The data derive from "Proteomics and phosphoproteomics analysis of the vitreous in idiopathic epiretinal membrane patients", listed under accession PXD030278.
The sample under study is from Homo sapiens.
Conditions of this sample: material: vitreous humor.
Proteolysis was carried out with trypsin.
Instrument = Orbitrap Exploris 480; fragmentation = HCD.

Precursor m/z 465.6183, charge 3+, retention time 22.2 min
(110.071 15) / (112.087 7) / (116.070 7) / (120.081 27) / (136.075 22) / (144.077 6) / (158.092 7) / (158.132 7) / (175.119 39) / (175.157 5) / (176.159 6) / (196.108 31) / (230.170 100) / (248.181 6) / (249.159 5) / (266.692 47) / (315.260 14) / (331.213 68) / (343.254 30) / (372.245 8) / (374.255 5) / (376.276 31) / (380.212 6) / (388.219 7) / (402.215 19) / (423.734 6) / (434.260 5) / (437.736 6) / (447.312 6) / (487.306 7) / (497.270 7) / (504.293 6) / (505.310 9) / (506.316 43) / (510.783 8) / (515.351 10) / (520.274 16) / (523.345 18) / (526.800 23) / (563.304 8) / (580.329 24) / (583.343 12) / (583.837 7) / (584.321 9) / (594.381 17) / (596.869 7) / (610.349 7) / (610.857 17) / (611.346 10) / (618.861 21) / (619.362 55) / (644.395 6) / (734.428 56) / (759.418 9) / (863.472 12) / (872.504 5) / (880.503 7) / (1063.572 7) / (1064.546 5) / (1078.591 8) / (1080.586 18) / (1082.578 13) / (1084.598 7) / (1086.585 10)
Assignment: (+229.16)-IYLDEK(+229.16)R
Confidence: very strong, 99%
Modifications: a TMT 6/10/11-plex tag on the N-terminus and a TMT 6/10/11-plex tag on K6 | Elemental formula: C58[13C]8H109N13[15N]2O17 | Bonds covered: 5 of 6 | Taxon: Homo sapiens | Measured neutral mass: 1393.833 Da | Residues whose order the peaks leave open: L3-D4
Fragment ions: Imm-R-NH3 112.087 | Imm-Y 136.075 | y1-NH3 158.092 | y1 175.119 | whole tag 230.170 | y2^2 266.692 | a1 315.260 | y3^2 331.213 | b1 343.254 | y4-NH3^2 380.212 | b2 506.316 | y2-NH3 515.351 | y6^2 526.800 | y3-NH3 644.395 | b4 734.428 | y4-NH3 759.418 | b5 863.472 | y5-NH3 872.504